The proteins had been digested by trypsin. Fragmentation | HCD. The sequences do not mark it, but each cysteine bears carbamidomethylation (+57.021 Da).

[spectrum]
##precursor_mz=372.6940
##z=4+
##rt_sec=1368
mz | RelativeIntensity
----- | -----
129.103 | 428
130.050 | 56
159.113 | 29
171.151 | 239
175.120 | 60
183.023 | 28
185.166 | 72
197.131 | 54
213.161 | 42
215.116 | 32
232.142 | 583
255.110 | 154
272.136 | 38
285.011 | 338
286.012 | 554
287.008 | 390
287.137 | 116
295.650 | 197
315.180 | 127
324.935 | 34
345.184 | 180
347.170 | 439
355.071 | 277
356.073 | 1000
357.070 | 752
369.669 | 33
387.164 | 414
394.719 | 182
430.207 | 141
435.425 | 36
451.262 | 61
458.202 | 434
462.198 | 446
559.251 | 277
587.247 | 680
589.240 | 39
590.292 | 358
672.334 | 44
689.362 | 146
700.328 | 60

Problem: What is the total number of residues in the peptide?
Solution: Residue count: 13.

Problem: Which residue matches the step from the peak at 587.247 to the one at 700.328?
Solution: Between the peaks lies a gap of 113.081, matching leucine or isoleucine (L/I), for which the residue mass is 113.084.

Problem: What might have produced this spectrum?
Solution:
1. DRDAEIVVKDN(+0.98)GR 99%

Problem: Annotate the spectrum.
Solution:
mz,ion
175.12,y1
232.14,y2
347.17,y3
462.20,y4
590.29,y5
295.65,y5^2+
689.36,y6
345.18,y6^2+
394.72,y7^2+
451.26,y8^2+
272.14,b2
387.16,b3
458.20,b4
587.25,b5
700.33,b6
215.12,y2-NH3
287.14,y5-NH3^2+
672.33,y6-NH3
255.11,b2-NH3
430.21,a4
559.25,a5
185.17,internal IV-CO
213.16,internal IV

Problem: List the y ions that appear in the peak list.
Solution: y1, y2, y3, y4, y5, y6, y7 and y8.

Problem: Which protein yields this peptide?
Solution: Receptor tyrosine-protein kinase erbB-3 (ERBB3, P21860), residues 169 to 181.

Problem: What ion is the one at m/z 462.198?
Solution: Ion: y4. m/z: 462.198. Corresponds to the last 4 residues (DNGR), charge 1+.